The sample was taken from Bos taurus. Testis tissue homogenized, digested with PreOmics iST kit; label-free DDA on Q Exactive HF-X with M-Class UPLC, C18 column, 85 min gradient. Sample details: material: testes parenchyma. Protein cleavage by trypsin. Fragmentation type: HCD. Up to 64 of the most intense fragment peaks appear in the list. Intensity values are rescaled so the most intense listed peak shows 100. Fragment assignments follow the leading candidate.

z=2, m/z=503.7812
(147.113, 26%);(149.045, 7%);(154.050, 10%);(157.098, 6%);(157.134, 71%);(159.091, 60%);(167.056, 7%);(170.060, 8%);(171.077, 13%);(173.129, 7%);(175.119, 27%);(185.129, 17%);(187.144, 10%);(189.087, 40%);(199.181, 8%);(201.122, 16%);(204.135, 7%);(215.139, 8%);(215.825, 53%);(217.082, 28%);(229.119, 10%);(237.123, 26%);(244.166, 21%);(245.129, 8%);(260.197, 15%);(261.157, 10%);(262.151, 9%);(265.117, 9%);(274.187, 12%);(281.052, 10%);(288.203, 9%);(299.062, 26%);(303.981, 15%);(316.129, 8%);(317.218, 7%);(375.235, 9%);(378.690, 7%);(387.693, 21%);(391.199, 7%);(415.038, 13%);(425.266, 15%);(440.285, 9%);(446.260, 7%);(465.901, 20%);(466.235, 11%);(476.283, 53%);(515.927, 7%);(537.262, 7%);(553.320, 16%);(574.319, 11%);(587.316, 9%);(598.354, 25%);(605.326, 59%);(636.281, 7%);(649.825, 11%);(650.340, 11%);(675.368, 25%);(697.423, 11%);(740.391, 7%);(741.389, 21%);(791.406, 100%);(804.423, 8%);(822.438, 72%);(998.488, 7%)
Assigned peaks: {"y1": 147.113, "y3": 317.218, "y4": 446.260, "y5": 574.319, "y6": 675.368, "y7": 822.438, "b2": 185.129, "y7-H2O": 804.423, "a2": 157.134}
Shortlist:
  AIFTQEAVK, 0.99
Modified residues: none | Elemental formula: C46H75N11O14 | Precursor mass error: -1.6 ppm | Share of listed intensity explained: 20% | Bond coverage: 6 of 8 | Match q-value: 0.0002 | Protein: TATA element modulatory factor 1 (TMF1, F1MUW6) | Organism: Bos taurus | Order not shown by the fragments: A1-I2, A7-V8